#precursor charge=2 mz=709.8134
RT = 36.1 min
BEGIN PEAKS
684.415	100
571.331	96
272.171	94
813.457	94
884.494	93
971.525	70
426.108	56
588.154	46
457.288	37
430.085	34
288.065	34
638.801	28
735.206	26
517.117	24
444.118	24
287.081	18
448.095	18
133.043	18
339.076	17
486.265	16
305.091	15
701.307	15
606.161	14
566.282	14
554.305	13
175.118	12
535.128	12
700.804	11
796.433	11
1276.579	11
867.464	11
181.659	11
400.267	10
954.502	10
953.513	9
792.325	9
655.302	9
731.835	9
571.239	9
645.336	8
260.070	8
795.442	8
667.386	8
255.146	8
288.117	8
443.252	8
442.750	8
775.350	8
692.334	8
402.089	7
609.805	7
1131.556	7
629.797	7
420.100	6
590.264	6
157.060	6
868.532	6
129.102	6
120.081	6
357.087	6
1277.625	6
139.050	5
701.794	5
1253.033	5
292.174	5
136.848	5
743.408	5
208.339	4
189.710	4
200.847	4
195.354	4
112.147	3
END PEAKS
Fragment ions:
  175.118 y1
  272.171 y2
  400.267 y3
  457.288 y4
  571.331 y5
  684.415 y6
  813.457 y7
  884.494 y8
  442.750 y8²⁺
  971.525 y9
  486.265 y9²⁺
  1131.556 y10
  566.282 y10²⁺
  288.065 b3
  448.095 b4
  535.128 b5
  606.161 b6
  735.206 b7
  255.146 y2-NH3
  554.305 y5-NH3
  667.386 y6-NH3
  795.442 y7-H2O
  796.433 y7-NH3
  867.464 y8-NH3
  953.513 y9-H2O
  954.502 y9-NH3
  629.797 y12-NH3²⁺
  430.085 b4-H2O
  517.117 b5-H2O
  588.154 b6-H2O
  260.070 a3
  420.100 a4
  700.804 precursor-H2O²⁺
  287.081 int(GSC(+57.02)-H2O)
  288.117 int(SAE)
  305.091 int(GSC(+57.02))
  133.043 immonium C(cam)
  443.252 y8²⁺ isotope
  701.307 precursor-H2O²⁺ isotope
What it could be: {"C(+39.99)GSC(+57.02)SAEINGKPR": "70%", "other": "30%"}

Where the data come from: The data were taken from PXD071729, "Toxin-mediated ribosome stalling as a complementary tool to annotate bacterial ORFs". Organism of origin: Mycobacterium tuberculosis H37Rv. Cultures induced with anhydrotetracycline 36 h, labelled with azidohomoalanine 12 h; newly synthesized proteins captured on alkyne click-chemistry resin, on-column trypsin digestion; label-free LC-MS/MS on Orbitrap Eclipse. enzyme=trypsin. Mass spectrometer: Orbitrap Eclipse.